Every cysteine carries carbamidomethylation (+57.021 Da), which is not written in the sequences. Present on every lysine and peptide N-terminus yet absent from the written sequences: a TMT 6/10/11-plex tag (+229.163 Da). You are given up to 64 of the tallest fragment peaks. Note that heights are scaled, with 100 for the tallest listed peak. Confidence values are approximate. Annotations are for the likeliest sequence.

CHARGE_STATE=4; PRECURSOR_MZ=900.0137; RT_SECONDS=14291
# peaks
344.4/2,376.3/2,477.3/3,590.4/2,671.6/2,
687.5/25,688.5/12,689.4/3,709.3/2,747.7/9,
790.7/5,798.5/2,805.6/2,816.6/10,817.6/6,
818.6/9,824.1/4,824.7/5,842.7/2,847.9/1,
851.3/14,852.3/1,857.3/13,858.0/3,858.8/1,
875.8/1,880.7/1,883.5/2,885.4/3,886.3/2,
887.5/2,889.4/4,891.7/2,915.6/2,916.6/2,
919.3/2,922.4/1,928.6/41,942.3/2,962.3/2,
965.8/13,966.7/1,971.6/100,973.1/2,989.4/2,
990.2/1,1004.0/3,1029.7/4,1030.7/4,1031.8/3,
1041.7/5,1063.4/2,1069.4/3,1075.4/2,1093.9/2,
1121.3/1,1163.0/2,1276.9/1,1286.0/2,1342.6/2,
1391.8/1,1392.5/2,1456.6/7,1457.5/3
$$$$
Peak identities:
- y2, 477.3
- y4, 687.5
- y4 13C, 688.5
- b5, 805.6
- y5, 816.6
- y5 13C, 817.6
- y13++, 858.0
Potential peptides:
* SLDFLIELLHKDQLDETVNVEPLTK, probability 99%
Mods: only the fixed ones
Calculated mass: 3596.0322 Da
Error: -1.8 ppm
Explained intensity: 16%
Backbone bonds with an ion: 5 of 24
Neutral mass: 3596.026 Da
Order not shown by the fragments: S1-L5, I6-D12, Q13-V20, P22-L23, T24-K25

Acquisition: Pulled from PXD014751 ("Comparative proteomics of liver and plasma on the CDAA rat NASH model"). The sample derives from Rattus norvegicus. Experimental condition: strain: Han Wistar (RjHan:WI); time: 12 weeks on diet; diet: CDAA and CSAA animals mixed in one TMT plex. Digest: trypsin. Peptides were fragmented with CID and the spectra were recorded on Orbitrap Fusion Lumos. Expect fragment mass errors of up to 0.5 m/z.